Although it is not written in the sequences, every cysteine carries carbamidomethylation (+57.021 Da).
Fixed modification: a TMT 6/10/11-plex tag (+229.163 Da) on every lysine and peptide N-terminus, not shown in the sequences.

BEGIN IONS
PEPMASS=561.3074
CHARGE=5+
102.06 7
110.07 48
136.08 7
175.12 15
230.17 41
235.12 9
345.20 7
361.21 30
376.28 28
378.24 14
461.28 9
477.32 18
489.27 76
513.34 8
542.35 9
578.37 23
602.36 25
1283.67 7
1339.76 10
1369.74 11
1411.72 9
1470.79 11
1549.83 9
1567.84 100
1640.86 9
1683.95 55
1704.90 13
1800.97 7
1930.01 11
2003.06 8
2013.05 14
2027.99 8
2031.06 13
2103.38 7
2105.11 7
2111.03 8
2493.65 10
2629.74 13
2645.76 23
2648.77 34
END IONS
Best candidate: MQLPSAAGLHPTGHQSKEELGR [highly likely, 90%]
Precursor error: -0.2 ppm; Intensity explained: 53%; Backbone bonds with an ion: 8 of 21; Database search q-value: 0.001; Protein: Ribosome biogenesis regulatory protein homolog (RRS1, Q15050); Organism: Homo sapiens; Order not shown by the fragments: P4-L9, G13-G21
Labelled peaks: [(102.06, "immonium E"), (110.07, "immonium H"), (175.12, "y1"), (230.17, "whole tag"), (235.12, "internal-HP"), (361.21, "b1"), (461.28, "a2"), (489.27, "b2"), (602.36, "b3"), (1369.74, "y10"), (1470.79, "y11"), (1549.83, "y12-18"), (1567.84, "y12"), (1704.90, "y13"), (1800.97, "y14-17")]

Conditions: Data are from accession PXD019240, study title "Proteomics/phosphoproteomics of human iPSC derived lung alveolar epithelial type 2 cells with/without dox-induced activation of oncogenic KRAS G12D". Sampled organism(s): Homo sapiens. Recorded for this sample: strain: iPSC line with NKX2-1 GFP and SFTPC tdTomato reporters; material: iPSC-derived alveolar epithelial type 2 cells; genotype: doxycycline-inducible KRAS G12D in AAVS1; extract: whole proteome; tmt mix: doxycycline vs vehicle. Cleavage enzyme: trypsin. Mass spectrometer: Q Exactive HF-X. Where isotope peaks gave a fragment's charge, it was converted to its singly charged m/z.